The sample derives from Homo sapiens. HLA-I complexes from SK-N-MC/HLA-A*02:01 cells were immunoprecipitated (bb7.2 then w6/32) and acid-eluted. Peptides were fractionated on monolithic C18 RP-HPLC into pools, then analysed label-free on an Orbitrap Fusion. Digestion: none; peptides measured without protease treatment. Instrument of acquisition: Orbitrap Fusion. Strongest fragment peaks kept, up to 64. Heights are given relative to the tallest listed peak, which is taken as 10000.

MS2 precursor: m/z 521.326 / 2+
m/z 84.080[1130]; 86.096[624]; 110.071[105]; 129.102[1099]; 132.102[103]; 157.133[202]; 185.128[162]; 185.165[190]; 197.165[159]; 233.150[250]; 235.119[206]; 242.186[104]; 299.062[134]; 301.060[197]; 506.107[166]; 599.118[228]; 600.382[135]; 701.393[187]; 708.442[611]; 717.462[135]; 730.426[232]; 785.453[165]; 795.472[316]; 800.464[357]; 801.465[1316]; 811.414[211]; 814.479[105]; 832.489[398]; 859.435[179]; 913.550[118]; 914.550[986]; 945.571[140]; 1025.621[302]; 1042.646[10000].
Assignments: 132.102 = y(1) | 600.382 = y(5) | 800.464 = y(7) | 913.550 = y(8) | 242.186 = b(2) | 84.080 = immonium K-NH3 | 86.096 = immonium L/I
Candidate: KLAELARQL
Conf.: 90%
Modified residues: none
Share of listed intensity explained: 12%
Bonds covered: 4 of 8
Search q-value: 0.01
Measured neutral mass: 1040.637 Da
Order not shown by the fragments: A3-E4, L5-Q8